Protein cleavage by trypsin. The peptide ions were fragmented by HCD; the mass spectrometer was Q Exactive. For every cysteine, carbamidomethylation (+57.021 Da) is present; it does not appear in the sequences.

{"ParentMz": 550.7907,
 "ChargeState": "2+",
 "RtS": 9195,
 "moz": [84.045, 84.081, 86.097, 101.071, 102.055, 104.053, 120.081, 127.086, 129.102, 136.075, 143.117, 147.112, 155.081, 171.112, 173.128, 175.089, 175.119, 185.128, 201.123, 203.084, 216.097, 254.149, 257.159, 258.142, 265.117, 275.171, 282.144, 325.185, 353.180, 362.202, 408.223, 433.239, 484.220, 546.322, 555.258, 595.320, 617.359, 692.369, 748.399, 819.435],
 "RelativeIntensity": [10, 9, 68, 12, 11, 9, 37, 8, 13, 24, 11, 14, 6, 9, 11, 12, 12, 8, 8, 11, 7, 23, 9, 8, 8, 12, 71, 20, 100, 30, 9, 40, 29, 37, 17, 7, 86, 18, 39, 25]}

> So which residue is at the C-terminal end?
Lysine [K].

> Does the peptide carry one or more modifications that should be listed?
Yes (cyclisation to pyroglutamate on the N-terminus).

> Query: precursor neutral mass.
The calculation (m/z − 1.00728) × 2 returns 1099.567 Da.

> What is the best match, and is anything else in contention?
[Gln->pyro-Glu]-QAVAMAIASQK
Posterior probability: 0.99

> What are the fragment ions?
84.045 a1, 84.081 immonium K-17, 86.097 immonium L/I, 101.071 immonium Q, 104.053 immonium M, 129.102 y1-18, 143.117 internal AV-28, 147.112 y1, 155.081 a2, 171.112 internal AV, 175.089 internal AM-28, 185.128 internal AI, 203.084 internal AM, 216.097 internal SQ, 254.149 a3, 257.159 y2-18, 258.142 y2-17, 265.117 b3-17, 275.171 y2, 282.144 b3, 325.185 a4, 353.180 b4, 362.202 y3, 433.239 y4, 484.220 b5, 546.322 y5, 555.258 b6, 617.359 y6, 748.399 y7, 819.435 y8

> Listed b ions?
b3, b4, b5 and b6.

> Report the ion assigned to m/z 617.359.
At m/z 617.359: y6, corresponding to the last 6 residues (AIASQK), charge 1+.

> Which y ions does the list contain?
y1, y2, y3, y4, y5, y6, y7 and y8.